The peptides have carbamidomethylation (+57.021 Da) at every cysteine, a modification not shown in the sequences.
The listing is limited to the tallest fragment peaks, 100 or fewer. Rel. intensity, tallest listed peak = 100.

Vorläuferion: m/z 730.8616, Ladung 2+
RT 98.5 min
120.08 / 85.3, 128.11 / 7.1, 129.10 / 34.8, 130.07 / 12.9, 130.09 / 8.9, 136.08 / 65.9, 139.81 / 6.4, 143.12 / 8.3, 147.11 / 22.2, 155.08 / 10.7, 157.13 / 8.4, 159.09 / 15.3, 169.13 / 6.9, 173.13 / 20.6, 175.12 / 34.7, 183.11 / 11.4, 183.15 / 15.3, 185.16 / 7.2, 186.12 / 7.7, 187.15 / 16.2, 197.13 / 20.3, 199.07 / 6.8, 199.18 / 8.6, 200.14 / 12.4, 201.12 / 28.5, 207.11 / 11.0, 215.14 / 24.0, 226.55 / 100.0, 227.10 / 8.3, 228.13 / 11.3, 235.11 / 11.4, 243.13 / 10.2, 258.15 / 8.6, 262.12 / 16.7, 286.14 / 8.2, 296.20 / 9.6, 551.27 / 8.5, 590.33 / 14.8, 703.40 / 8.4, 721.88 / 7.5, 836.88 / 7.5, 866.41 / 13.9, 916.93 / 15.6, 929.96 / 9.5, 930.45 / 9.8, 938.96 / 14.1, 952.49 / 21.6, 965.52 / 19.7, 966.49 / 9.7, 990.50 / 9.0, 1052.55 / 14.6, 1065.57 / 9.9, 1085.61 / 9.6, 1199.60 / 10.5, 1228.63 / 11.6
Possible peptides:
#1 FNFSDFLSSIQR | 99%
PTMs: none; Molecular formula: C67H97N17O20; Theoretical neutral mass: 1459.7096 Da; Share of listed intensity explained: 22%; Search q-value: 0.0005; Residues whose order the peaks leave open: F1-N2, D5-F6, S8-Q11
What each peak is: 120.08 [F immonium]; 175.12 [y1+]; 965.52 [y8+]; 262.12 [b2+]; 590.33 [y5+]; 1052.55 [y9+]; 1199.60 [y10+]; 703.40 [y6+]

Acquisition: The sample was sourced from Fomitopsis pinicola. Proteins were digested with trypsin. Acquisition was done on Orbitrap Exploris 480.